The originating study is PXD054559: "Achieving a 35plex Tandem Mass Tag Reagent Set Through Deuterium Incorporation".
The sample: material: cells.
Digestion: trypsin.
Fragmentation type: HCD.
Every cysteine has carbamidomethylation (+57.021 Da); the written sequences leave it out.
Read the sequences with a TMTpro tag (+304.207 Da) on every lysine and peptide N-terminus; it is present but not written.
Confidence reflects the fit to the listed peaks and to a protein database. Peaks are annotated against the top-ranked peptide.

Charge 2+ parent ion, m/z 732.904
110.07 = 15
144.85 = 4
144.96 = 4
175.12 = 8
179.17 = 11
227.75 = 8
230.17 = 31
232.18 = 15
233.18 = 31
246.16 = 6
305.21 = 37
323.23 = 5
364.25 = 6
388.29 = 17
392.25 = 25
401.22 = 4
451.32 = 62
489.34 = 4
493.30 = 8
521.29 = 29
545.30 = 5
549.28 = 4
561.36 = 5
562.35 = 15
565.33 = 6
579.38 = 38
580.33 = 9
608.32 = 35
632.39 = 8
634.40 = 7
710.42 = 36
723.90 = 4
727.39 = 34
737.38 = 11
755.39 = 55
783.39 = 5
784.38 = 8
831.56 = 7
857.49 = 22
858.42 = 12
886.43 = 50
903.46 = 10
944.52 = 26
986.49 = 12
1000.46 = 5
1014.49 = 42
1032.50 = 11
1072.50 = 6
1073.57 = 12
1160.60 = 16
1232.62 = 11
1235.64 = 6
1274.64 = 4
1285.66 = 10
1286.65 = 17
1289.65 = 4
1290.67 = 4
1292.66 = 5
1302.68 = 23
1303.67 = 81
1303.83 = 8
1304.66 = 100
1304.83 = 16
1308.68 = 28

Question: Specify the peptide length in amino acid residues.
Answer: Number of residues: 7.

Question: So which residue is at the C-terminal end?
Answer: The residue is lysine (K).

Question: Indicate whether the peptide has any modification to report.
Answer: No modification to report.

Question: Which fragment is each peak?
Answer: y1 at 451.32, y2 at 579.38, y3 at 710.42, y4 at 857.49, y5 at 944.52, y6 at 1073.57, b1 at 392.25, b2 at 521.29, b3 at 608.32, b4 at 755.39, b5 at 886.43, b6 at 1014.49, y2-H2O at 561.36, y2-NH3 at 562.35, b4-H2O at 737.38, a1 at 364.25, a2 at 493.30, a3 at 580.33, a4 at 727.39, a6 at 986.49, prec-H2O^2 at 723.90, whole tag at 305.21

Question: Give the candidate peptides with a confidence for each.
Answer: SESFMQK
Assignment confidence: 0.99